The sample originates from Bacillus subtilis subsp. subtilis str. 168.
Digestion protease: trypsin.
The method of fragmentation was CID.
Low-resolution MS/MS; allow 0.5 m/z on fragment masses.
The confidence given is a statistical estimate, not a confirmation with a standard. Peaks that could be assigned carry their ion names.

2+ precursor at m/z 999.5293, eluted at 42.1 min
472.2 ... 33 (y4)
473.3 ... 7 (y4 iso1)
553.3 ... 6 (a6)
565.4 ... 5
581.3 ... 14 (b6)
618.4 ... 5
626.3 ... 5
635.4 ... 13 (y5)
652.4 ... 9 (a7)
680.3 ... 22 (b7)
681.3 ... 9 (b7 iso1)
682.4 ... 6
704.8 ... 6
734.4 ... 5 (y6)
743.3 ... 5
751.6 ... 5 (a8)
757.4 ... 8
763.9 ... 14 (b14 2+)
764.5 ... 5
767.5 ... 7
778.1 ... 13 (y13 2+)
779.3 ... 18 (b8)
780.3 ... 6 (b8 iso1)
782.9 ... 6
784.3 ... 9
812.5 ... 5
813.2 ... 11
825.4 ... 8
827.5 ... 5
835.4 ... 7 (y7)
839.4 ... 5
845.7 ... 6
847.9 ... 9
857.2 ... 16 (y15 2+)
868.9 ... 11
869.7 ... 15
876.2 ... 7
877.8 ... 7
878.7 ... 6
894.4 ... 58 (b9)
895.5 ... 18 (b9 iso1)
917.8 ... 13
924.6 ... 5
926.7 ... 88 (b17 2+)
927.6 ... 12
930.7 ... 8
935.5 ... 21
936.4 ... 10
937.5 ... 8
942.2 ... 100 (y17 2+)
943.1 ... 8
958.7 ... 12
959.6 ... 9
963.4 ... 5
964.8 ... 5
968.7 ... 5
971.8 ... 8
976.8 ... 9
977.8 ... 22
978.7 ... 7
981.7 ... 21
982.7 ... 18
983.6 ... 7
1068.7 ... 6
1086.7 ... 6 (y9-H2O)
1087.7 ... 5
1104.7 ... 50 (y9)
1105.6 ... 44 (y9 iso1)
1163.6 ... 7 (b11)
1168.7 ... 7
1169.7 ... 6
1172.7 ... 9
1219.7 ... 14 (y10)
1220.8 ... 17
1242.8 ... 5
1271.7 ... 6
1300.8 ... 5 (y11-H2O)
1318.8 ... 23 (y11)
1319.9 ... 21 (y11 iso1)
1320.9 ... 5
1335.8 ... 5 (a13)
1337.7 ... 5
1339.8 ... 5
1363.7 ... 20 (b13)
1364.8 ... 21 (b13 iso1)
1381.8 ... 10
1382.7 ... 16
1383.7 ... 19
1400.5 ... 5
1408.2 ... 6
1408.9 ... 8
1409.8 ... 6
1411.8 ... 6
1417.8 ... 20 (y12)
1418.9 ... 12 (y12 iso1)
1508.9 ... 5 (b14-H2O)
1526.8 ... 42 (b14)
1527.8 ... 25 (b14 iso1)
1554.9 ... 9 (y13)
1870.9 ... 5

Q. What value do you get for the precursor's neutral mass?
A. 1997.044 Da, obtained as 2 × (m/z − 1.00728).

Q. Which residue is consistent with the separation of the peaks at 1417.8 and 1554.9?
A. For a gap of 137.1, the match is histidine (H), with residue mass 137.1.

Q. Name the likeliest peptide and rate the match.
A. DGISAHVVDLRTVYPLDK 90%

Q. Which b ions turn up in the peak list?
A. b6, b7, b8, b9, b11, b13, b14 and b17.